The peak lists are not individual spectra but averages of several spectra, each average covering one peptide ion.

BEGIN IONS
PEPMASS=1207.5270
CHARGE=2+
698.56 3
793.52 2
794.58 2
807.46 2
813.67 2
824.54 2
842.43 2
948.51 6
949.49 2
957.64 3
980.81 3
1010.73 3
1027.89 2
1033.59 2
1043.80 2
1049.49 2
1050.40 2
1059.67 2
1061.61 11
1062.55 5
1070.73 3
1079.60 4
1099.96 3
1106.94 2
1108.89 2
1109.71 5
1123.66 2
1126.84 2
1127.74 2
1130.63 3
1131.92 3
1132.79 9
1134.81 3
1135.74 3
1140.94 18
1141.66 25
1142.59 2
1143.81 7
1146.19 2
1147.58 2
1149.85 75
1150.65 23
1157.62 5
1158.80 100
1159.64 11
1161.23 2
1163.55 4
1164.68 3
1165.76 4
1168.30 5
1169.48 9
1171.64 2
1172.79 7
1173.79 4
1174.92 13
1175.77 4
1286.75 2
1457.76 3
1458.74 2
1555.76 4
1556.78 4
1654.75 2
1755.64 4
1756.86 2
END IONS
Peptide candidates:
1. NSNNNDTVGNSS(ph)STEDINKVPK, probability 45%
2. NSNNNDTVGNS(ph)SSTEDINKVPK, probability 35%
3. NSNNNDTVGNSSS(ph)TEDINKVPK, probability 10%
4. NSNNNDTVGNSSST(ph)EDINKVPK, probability 5%
The fragments leave the site open.
Annotated peaks (top candidate):
m/z 698.56: y6
m/z 813.67: y7
m/z 1130.63: y10
m/z 1555.76: y14
m/z 1106.94: y20^2
m/z 1286.75: y12-H3PO4
m/z 1457.76: y14-H3PO4
m/z 1141.66: y21-H2O^2
m/z 842.43: b8-NH3
m/z 1158.80: prec-H3PO4^2
m/z 1458.74: y14-H3PO4 iso1

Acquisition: The biological material was derived from Plasmodium falciparum. Method used for fragmentation: CID. The fragment scans are low resolution (about ±0.5 m/z).